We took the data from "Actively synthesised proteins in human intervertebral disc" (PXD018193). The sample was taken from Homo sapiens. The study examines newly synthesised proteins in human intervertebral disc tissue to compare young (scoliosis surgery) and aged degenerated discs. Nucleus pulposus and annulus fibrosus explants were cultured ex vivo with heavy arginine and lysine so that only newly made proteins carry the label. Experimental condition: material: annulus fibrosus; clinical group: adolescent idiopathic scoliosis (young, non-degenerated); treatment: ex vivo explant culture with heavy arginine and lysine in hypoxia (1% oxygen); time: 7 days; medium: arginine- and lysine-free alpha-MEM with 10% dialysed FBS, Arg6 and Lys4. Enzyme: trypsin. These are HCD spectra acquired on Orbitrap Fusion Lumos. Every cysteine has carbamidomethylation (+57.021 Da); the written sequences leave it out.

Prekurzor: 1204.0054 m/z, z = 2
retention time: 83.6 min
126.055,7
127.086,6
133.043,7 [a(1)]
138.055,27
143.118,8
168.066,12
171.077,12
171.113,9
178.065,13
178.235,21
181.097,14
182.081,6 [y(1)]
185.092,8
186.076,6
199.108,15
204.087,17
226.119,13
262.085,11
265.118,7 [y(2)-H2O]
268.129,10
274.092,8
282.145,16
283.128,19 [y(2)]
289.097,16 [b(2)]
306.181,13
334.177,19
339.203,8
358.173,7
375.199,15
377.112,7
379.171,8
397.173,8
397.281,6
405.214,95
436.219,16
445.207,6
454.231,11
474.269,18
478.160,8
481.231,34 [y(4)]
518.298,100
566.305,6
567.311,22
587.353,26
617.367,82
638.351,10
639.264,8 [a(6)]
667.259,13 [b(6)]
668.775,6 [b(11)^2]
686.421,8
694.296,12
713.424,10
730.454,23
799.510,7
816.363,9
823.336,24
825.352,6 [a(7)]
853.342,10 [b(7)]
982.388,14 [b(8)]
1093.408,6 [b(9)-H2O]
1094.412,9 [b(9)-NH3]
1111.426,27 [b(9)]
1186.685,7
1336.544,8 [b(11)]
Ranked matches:
1. CQPSGHWEEPQITCTDPTTY (0.90)
Theoretical neutral mass: 2405.9893 Da | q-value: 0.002 | Protein match: Aggrecan core protein (ACAN, P16112) | Position in protein: 2490-2509 | Species: Homo sapiens | Measured neutral mass: 2405.996 Da